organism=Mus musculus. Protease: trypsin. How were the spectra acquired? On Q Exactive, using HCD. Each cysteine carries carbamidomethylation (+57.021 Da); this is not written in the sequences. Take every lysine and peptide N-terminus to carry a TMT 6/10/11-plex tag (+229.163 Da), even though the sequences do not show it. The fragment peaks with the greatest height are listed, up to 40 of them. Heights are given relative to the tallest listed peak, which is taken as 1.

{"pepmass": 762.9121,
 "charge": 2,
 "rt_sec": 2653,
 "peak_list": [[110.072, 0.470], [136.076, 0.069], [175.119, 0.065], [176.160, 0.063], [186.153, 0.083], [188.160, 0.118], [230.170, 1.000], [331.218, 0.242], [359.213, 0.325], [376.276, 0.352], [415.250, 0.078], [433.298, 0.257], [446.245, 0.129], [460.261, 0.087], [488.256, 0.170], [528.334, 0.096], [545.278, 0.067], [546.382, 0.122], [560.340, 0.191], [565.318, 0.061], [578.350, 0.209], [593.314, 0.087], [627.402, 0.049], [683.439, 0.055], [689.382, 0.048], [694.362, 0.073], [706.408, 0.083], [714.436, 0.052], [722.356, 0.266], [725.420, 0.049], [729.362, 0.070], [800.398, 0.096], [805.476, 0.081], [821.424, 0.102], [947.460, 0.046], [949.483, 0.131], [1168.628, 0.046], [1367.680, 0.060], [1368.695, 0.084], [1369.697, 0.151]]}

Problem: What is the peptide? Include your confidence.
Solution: EEGPSAFW[Oxidation]K, probability 0.90

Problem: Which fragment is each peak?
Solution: 230.170 (intact tag); 331.218 (a_1); 359.213 (b_1); 376.276 (y_1); 460.261 (a_2); 488.256 (b_2); 545.278 (b_3); 560.340 (y_2-H2O); 578.350 (y_2); 725.420 (y_3); 729.362 (b_5); 800.398 (b_6); 947.460 (b_7)

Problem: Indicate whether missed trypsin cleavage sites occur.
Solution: No missed sites.

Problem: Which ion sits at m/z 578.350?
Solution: The ion observed at m/z 578.350 is y_2. It represents the last 2 residues (WK), charge 1+.

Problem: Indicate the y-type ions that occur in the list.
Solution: y1, y2 and y3.

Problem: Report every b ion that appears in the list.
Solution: b1, b2, b3, b5, b6 and b7.